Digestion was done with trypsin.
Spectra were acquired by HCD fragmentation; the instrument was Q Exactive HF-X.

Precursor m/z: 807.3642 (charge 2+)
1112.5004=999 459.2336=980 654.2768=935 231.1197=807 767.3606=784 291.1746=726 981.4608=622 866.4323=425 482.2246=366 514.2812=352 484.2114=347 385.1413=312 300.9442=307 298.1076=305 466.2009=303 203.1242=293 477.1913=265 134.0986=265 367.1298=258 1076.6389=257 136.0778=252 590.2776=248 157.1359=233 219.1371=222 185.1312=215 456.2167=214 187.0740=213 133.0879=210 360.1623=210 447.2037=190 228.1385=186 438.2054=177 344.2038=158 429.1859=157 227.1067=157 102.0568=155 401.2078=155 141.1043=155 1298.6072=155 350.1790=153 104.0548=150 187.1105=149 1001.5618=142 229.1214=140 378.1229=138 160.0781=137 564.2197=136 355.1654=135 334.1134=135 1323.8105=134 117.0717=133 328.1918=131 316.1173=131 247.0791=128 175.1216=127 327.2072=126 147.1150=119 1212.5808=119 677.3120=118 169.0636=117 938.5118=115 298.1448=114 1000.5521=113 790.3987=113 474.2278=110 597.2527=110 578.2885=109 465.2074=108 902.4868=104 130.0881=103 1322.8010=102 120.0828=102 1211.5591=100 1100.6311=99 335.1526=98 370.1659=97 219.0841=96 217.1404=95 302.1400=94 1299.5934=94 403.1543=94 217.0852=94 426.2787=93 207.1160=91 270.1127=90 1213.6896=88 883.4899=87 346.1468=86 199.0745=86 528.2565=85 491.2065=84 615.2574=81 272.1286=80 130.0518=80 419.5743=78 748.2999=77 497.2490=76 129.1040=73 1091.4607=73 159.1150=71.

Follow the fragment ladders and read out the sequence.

Converting the precursor at m/z 807.3642 (2+) to neutral mass gives 1612.714 Da.

For the y series, read from the C-terminus and start from water plus a proton (19.018):
y1 175.1216: +156.1038 = R
y2 335.1526: +160.0310 = C(+57.02)
y3 482.2246: +147.0720 = F
y4 597.2527: +115.0281 = D
y5 654.2768: +57.0241 = G
y6 767.3606: +113.0838 = L/I
y7 866.4323: +99.0717 = V
y8 981.4608: +115.0285 = D
y9 1112.5004: +131.0396 = M
y10 1211.5591: +99.0587 = V
y11 1298.6072: +87.0481 = S
Step from the final y ion to the whole peptide (MH+): 315.11 = possibly E + W (order not shown)

b series (read from the N-terminus; start 1.007, a proton):
b? 187.0740: +186.0667 = possibly W, or A + D, or E + G (order not shown)
b? 316.1173: +129.0433 = E
b? 403.1543: +87.0370 = S
b? 748.2999: +345.1456 = a gap, left open

What the steps support is [186.0667 Da]ESVMDVLGDFC(+57.02)R; they leave the rest open. Any L could be I.

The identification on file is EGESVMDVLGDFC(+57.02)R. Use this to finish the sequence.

EG accounts for the 186.0667 gap (calc. 186.064).
The peptide's calculated mass is 1612.686 Da.

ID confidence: very strong, 99%
Ions assigned:
m/z 1112.50: y9
m/z 459.23: internal MDVL
m/z 654.28: y5
m/z 767.36: y6
m/z 981.46: y8
m/z 866.43: y7
m/z 482.22: y3
m/z 484.21: b5-H2O
m/z 385.14: b4-H2O
m/z 298.11: b3-H2O
m/z 187.07: b2
m/z 102.06: a1
m/z 1298.61: y11
m/z 104.05: imm M
m/z 328.19: internal DVL
m/z 316.12: b3
m/z 175.12: y1
m/z 169.06: b2-H2O
m/z 597.25: y4
m/z 120.08: imm F
m/z 1211.56: y10
m/z 335.15: y2
m/z 403.15: b4
m/z 346.15: internal VMD
m/z 615.26: b6-H2O
m/z 748.30: b7